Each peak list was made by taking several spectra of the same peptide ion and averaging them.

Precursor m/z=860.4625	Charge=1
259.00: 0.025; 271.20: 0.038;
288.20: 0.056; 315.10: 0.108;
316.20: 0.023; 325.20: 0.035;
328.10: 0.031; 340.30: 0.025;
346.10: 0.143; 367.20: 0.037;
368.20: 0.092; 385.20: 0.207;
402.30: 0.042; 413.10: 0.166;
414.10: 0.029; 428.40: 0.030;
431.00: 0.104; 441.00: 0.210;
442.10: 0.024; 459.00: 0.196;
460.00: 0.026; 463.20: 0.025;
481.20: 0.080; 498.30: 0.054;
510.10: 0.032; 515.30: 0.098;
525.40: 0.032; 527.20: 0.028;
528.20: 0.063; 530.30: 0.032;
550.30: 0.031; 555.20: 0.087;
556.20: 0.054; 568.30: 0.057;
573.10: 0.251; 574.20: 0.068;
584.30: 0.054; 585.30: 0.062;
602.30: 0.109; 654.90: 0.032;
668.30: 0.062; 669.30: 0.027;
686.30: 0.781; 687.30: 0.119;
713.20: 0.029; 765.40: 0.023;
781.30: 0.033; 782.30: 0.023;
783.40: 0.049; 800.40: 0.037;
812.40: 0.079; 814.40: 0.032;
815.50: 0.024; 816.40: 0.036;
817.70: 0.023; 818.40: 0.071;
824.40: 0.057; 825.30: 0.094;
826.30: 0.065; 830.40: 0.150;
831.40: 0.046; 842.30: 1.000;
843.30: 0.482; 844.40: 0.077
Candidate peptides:
1. Q[-17.0265]FSLNLR, 99%
Mods: cyclisation to pyroglutamate on Q1 | Elemental formula: C39H61N11O11 | Calculated mass: 859.4552 Da | Matched intensity: 45% | Bonds covered: 4 of 6
Ions assigned:
y4	515.30
y5	602.30
b3	346.10
b5	573.10
b6	686.30
y3-NH3	385.20
b5-H2O	555.20
p-H2O	842.30
b5 M+1	574.20
b6 M+1	687.30

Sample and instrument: The analysed material came from Escherichia coli. The fragmentation method was CID. Fragments were measured at unit resolution, so match them within 0.5 m/z.